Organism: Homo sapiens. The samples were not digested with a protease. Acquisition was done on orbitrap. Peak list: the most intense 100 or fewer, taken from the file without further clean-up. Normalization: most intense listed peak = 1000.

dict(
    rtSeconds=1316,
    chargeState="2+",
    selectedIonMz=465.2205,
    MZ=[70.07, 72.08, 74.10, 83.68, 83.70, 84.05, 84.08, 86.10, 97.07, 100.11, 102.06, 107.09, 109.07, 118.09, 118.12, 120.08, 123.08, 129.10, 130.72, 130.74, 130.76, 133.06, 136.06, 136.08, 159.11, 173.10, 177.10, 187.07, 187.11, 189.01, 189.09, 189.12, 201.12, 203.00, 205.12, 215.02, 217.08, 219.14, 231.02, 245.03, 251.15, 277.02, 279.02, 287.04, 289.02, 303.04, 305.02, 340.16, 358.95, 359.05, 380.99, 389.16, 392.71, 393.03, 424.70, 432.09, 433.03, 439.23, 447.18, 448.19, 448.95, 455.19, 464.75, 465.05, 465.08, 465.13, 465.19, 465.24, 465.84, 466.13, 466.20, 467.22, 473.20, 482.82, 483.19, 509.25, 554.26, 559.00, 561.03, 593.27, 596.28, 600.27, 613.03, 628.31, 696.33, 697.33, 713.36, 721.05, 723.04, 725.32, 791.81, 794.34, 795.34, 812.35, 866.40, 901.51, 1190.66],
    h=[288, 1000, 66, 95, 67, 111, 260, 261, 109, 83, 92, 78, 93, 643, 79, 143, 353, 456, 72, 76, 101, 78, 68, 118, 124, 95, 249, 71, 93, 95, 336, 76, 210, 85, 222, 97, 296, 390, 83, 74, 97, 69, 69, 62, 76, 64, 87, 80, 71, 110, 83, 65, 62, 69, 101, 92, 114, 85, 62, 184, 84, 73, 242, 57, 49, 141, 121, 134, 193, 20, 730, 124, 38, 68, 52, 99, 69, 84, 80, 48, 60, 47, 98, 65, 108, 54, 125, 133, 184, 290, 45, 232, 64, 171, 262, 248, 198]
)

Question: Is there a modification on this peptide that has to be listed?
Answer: The answer is no.

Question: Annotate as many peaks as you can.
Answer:
immonium V 72.08
immonium E-H2O 84.05
immonium L/I 86.10
immonium E 102.06
y1 118.09
y2-H2O 187.11
a2 189.09
y2 205.12
b2 217.08
a4 439.23
b4 467.22
b5 554.26
b6-H2O 593.27
y6 600.27
y7-NH3 696.33
a7 697.33
y7 713.36
b7 725.32
b8-H2O 794.34
b8-NH3 795.34
b8 812.35

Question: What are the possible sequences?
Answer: SEIHSGNSV - 99%

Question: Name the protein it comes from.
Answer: B-cell receptor CD22 (CD22, P20273), residues 517 to 525.